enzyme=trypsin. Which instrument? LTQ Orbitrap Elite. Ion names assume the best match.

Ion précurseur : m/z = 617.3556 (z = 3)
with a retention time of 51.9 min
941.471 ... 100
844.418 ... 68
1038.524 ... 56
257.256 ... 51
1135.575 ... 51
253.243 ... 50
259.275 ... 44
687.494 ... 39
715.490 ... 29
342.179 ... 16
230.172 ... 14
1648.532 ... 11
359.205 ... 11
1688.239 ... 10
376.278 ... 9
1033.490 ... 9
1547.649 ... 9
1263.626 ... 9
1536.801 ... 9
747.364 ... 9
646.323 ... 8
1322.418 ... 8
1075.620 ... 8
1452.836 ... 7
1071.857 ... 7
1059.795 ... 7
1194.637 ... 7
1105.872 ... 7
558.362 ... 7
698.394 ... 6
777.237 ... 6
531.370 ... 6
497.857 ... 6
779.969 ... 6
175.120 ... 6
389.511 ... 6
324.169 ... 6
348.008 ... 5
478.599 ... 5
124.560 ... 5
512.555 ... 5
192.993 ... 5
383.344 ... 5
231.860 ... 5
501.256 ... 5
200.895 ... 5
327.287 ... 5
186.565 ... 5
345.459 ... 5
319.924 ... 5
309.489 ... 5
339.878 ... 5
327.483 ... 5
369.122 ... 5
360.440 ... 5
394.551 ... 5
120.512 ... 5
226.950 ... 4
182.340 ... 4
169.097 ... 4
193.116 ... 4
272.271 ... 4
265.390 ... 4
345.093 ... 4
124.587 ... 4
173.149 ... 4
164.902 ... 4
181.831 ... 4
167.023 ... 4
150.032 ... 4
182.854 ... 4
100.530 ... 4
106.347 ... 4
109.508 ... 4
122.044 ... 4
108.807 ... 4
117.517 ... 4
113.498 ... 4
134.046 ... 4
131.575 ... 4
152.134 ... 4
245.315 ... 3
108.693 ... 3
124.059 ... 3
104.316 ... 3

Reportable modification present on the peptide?
Reportable modification: yes; a TMT 6/10/11-plex tag on the N-terminus and a TMT 6/10/11-plex tag on K1.

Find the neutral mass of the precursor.
1849.045 Da [(m/z − 1.00728) × 3].

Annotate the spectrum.
169.097 = internal AP, 175.120 = y1, 230.172 = intact tag, 342.179 = y3-NH3, 359.205 = y3, 646.323 = y6, 687.494 = a3, 715.490 = b3, 747.364 = y7, 844.418 = y8, 941.471 = y9, 1038.524 = y10, 1135.575 = y11, 1263.626 = y13

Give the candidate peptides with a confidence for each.
[TMT6plex]-K[TMT6plex]GAPPPPTASEPSR
Probability correct: 0.99

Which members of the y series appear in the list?
y1, y3, y6, y7, y8, y9, y10, y11 and y13.

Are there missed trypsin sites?
1, located after K1.